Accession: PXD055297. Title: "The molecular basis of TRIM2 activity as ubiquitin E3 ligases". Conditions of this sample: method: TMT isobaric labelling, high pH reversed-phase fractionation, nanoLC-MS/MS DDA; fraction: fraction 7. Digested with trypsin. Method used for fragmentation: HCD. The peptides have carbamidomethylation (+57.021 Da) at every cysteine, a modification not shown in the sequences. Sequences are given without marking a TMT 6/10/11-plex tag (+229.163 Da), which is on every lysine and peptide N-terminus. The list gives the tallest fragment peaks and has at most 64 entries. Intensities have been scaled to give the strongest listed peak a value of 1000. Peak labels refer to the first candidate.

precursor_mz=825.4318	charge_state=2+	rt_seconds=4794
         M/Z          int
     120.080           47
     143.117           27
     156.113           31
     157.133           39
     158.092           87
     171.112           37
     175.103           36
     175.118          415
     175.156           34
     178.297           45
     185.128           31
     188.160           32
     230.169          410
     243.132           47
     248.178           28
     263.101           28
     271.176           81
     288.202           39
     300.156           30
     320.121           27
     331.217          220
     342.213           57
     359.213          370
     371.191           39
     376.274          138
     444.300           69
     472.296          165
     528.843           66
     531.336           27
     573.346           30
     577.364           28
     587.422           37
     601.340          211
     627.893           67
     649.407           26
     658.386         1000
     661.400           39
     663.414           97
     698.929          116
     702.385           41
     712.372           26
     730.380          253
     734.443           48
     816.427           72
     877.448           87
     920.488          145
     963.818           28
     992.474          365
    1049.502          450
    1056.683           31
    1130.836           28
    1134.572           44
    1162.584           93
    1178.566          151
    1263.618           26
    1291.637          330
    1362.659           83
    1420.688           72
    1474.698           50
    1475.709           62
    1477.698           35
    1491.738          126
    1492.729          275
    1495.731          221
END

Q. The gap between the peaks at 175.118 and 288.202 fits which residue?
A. They sit 113.084 apart, and that matches leucine or isoleucine (L/I) (residue mass 113.084).

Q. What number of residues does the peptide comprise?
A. 12 residues.

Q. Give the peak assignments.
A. 175.118 is y1 +R; 288.202 is y2 +L; 658.386 is y6; 920.488 is y8 +FD; 1178.566 is y10 +EE; 359.213 is b1 +E; 472.296 is b2 +I; 601.340 is b3 +E; 730.380 is b4 +E; 877.448 is b5 +F; 992.474 is b6 +D; 1049.502 is b7 +G; 1162.584 is b8 +L; 1362.659 is b10 +EA; 158.092 is y1-NH3; 271.176 is y2-NH3; 342.213 is y3-NH3; 712.372 is b4-H2O; 331.217 is a1; 444.300 is a2; 573.346 is a3; 702.385 is a4; 816.427 is precursor-H2O^2+; 143.117 is internal GL-CO; 157.133 is internal AL-CO; 171.112 is internal GL; 185.128 is internal AL; 243.132 is internal IE; 263.101 is internal FD; 300.156 is internal GLE; 320.121 is internal FDG; 371.191 is internal GLEA; 120.080 is Imm-F; 230.169 is tag ion

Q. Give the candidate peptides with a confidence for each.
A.
1. EIEEFDGLEALR (99%)

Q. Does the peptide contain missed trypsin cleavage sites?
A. None.